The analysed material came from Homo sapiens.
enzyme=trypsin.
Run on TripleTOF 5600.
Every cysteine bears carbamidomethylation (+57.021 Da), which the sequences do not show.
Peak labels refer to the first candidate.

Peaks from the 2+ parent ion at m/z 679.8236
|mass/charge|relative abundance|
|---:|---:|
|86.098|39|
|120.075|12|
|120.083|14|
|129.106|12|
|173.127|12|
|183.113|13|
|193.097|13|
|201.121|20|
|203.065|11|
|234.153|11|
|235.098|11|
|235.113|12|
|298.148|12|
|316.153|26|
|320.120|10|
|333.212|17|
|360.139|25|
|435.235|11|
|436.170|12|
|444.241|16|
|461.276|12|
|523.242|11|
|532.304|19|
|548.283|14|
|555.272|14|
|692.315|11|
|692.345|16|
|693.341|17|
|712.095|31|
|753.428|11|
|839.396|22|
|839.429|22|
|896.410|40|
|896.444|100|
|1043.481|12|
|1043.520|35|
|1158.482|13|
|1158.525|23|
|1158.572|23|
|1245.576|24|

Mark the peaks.
86.10: imm(L/I) | 120.08: imm(F) | 173.13: a2+ | 183.11: b2-H2O+ | 201.12: b2+ | 203.07: int SD | 316.15: b3+ | 333.21: y3+ | 444.24: y4-NH3+ | 461.28: y4+ | 532.30: y5+ | 692.35: y6+ | 839.40: y7+ | 896.44: y8+ | 1043.48: y9+ | 1158.53: y10+ | 1245.58: y11+

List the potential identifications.
LSDFGFCAQVSK, probability 99%